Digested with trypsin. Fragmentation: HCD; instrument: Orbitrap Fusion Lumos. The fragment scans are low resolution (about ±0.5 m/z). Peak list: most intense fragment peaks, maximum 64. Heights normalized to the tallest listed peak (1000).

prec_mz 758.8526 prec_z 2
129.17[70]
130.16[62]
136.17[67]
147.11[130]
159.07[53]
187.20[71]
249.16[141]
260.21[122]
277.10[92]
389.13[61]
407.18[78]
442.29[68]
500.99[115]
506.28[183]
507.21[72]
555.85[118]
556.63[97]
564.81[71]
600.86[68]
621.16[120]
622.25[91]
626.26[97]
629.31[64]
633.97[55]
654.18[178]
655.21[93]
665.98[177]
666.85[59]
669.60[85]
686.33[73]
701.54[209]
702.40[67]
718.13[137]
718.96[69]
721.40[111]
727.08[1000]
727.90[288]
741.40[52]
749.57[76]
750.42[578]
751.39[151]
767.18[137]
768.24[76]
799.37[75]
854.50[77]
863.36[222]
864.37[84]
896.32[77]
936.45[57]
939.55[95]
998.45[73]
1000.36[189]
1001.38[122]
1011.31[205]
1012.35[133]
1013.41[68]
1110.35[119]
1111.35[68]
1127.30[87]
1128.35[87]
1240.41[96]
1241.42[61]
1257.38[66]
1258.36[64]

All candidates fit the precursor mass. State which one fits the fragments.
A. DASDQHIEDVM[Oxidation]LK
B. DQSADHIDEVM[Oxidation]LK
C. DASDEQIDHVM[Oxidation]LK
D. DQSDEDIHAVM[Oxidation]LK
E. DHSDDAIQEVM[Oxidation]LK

Option A. For the b and y ions, the match counts are 24 for A, 16 for B, 16 for C, 10 for D and 10 for E.

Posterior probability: 99%
Ions assigned: 147.11: y1; 159.07: a2; 187.20: b2; 260.21: y2; 407.18: y3; 500.99: y8^2; 506.28: y4; 507.21: y4+i; 555.85: b10^2 or y9-18^2; 564.81: y9^2; 621.16: y5; 654.18: b6; 655.21: b6+i; 665.98: y11^2; 701.54: y12^2; 767.18: b7; 768.24: b7+i; 863.36: y7; 864.37: y7+i; 896.32: b8; 1000.36: y8; 1001.38: y8+i; 1011.31: b9; 1012.35: b9+i; 1110.35: b10; 1111.35: b10+i; 1240.41: b11-17; 1241.42: b11-17+i; 1257.38: b11; 1258.36: b11+i